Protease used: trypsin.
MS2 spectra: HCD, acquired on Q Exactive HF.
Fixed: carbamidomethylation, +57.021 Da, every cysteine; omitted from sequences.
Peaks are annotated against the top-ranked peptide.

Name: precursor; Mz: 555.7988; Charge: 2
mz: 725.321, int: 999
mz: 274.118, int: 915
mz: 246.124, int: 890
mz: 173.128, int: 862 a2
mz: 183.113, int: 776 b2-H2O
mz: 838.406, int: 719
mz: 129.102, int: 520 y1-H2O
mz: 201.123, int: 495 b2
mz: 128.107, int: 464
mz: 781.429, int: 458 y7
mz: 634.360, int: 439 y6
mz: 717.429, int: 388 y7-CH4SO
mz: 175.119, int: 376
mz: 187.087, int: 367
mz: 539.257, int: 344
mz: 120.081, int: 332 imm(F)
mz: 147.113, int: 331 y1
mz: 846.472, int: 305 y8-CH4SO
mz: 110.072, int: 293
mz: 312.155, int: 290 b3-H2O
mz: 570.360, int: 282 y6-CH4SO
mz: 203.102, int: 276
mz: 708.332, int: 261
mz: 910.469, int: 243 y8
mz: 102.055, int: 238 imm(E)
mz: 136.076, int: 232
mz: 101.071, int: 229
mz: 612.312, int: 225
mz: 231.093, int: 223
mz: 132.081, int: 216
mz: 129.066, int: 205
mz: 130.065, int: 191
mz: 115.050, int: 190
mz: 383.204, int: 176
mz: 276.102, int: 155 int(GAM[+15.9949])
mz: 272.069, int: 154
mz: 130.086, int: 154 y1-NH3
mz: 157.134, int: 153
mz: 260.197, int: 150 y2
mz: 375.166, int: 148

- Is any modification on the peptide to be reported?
  Yes, report oxidation on M7.

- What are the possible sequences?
  VTEFGAM[+15.9949]VIK (0.99)

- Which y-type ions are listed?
  y1, y2, y6, y7 and y8.

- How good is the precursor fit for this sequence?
  The computed m/z is 555.7968; the error is therefore +3.6 ppm.

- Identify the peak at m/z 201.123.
  The annotation at m/z 201.123 is b2, which stands for the first 2 residues (VT), charge 1+.

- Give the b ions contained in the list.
  b2.